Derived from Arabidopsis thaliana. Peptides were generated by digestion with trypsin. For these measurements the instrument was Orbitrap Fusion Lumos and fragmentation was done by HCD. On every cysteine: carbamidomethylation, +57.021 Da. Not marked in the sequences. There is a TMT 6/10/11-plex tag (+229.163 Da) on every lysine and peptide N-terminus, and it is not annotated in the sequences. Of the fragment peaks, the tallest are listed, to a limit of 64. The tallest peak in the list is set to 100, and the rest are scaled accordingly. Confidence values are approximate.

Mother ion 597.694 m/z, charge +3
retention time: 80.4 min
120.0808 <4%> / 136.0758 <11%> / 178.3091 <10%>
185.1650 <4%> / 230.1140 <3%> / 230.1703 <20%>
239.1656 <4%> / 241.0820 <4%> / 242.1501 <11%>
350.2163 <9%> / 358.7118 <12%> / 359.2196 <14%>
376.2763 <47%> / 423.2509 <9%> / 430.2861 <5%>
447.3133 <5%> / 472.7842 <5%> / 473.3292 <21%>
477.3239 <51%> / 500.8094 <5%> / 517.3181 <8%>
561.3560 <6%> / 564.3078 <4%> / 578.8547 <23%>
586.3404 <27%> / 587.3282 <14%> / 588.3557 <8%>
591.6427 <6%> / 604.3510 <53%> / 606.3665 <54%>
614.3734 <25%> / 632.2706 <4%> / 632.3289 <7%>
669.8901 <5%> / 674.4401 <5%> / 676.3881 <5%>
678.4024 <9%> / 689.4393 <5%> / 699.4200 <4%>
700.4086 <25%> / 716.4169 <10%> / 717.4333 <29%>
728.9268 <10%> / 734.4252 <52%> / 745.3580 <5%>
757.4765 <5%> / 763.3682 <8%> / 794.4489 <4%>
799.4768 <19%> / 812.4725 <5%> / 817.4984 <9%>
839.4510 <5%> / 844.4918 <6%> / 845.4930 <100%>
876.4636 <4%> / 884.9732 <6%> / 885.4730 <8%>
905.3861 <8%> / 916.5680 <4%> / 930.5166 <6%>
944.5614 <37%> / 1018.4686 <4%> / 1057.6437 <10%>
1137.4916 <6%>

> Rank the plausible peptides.
SLSSLQVLQETK
Estimated confidence: 99%

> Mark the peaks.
{"376.2763": "y1", "477.3239": "y2", "239.1656": "y2++", "606.3665": "y3", "734.4252": "y4", "430.2861": "b2", "517.3181": "b3", "604.3510": "b4", "717.4333": "b5", "845.4930": "b6", "944.5614": "b7", "1057.6437": "b8", "588.3557": "y3-H2O", "716.4169": "y4-H2O", "358.7118": "y4-H2O++", "728.9268": "y11-H2O++", "586.3404": "b4-H2O", "699.4200": "b5-H2O", "689.4393": "a5", "817.4984": "a6", "916.5680": "a7", "242.1501": "int(LQ)", "230.1703": "intact tag"}
Likely interfering peptide: DIELVMTQAGVSRPNAVK (4+, m/z 597.35): b3 587.3282, b4 700.4086, y5 757.4765, b5 799.4768, b6 930.5166